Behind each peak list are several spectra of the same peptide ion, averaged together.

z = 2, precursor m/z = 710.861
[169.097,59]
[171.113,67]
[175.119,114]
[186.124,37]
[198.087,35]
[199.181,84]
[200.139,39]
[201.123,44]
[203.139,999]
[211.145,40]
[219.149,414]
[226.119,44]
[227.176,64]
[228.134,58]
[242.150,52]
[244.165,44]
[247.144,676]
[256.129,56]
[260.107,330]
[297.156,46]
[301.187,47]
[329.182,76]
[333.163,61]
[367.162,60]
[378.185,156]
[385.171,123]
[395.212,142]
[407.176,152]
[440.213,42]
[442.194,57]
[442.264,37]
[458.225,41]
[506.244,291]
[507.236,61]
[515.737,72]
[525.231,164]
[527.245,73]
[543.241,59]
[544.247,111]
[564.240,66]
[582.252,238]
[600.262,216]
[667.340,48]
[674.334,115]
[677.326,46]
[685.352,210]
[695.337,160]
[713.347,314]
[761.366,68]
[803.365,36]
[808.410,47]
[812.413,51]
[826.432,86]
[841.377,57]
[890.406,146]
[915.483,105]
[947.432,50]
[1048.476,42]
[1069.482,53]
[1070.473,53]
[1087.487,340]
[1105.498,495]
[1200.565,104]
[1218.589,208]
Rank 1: VFMQPASEGTGIIA
ID confidence: secure
Chemical formula: C63H101N15O20S
Monoisotopic mass: 1419.7068 Da
Share of listed intensity explained: 64%
Protein: Small ribosomal subunit protein uS5 (rpsE, P0A7W1)
Protein's organism: Escherichia coli
Order not fixed by the main ion series: V1-F2, P5-A6, I13-A14
Matched peaks:
203.139: y2+
915.483: y10+
247.144: b2+
378.185: b3+
506.244: b4+
674.334: b6+
761.366: b7+
890.406: b8+
947.432: b9+
1048.476: b10+
1105.498: b11+
1218.589: b12+
1087.487: b11-H2O+
1200.565: b12-H2O+
219.149: a2+
169.097: internal PA
171.113: internal GI
199.181: internal II-CO
226.119: internal QP
227.176: internal II
256.129: internal PAS
260.107: internal MQ
297.156: internal QPA
329.182: internal GTGI
385.171: internal PASE
407.176: internal FMQ
442.194: internal PASEG
543.241: internal PASEGT

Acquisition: Organism(s): Escherichia coli. Fragmentation mode: HCD.